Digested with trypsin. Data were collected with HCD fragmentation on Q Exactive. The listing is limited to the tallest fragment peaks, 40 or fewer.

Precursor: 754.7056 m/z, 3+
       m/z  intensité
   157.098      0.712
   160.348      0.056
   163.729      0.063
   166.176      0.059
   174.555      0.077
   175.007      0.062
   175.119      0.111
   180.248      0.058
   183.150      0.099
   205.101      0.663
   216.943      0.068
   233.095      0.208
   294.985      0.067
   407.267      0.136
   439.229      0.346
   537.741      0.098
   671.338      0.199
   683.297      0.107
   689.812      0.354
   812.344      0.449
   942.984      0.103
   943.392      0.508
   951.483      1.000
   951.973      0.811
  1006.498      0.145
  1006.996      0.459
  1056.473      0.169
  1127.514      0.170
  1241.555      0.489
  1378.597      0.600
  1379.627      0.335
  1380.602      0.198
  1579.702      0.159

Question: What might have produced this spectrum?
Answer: TMQPLLTVHNALMEEDTYR
Estimated confidence: secure, 99%

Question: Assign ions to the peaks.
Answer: 175.119 [y1]; 439.229 [y3]; 683.297 [y5]; 812.344 [y6]; 943.392 [y7]; 1056.473 [y8]; 1127.514 [y9]; 1241.555 [y10]; 1378.597 [y11]; 689.812 [y11^2]; 951.483 [y16^2]; 233.095 [b2]; 1006.498 [y17-H2O^2]; 1006.996 [y17-NH3^2]; 205.101 [a2]

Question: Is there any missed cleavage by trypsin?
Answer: None present.